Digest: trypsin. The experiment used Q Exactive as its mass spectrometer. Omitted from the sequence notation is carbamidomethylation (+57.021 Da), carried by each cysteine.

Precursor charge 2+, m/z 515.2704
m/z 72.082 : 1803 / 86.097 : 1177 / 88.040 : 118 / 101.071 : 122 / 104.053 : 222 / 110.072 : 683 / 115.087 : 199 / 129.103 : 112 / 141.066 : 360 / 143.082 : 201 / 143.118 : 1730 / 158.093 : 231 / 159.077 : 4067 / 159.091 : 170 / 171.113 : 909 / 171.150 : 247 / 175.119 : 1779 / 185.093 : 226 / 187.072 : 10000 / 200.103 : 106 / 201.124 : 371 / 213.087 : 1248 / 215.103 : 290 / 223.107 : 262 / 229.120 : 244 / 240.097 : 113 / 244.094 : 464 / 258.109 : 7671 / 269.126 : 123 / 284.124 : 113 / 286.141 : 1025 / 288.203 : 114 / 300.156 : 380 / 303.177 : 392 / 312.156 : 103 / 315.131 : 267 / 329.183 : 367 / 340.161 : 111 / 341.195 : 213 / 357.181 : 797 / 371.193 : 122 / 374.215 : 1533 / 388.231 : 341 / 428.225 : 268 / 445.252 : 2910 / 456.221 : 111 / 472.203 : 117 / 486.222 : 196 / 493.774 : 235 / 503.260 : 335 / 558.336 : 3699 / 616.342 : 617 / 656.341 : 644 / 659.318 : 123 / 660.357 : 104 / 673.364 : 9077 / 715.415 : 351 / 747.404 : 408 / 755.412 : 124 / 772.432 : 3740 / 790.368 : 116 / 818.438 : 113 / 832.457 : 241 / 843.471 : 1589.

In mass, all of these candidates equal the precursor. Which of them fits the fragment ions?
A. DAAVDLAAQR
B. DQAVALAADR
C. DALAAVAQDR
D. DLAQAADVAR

Candidate A.

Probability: 0.99
Peak identities:
y1	175.119
y2	303.177
y3	374.215
y4	445.252
y5	558.336
y6	673.364
y7	772.432
y8	843.471
b2	187.072
b3	258.109
b4	357.181
b5	472.203
y1-NH3	158.093
y4-NH3	428.225
y6-NH3	656.341
y7-NH3	755.412
b3-H2O	240.097
a1	88.040
a2	159.077
a4	329.183
internal AA-CO	115.087
internal AA	143.082
internal AV-CO	143.118
internal AV	171.113
internal AQ	200.103
internal DL-CO	201.124
internal VD	215.103
internal DL	229.120
internal AVD	286.141
internal DLA	300.156
internal DLAA	371.193
Imm-V	72.082
Imm-L/I	86.097
Imm-Q	101.071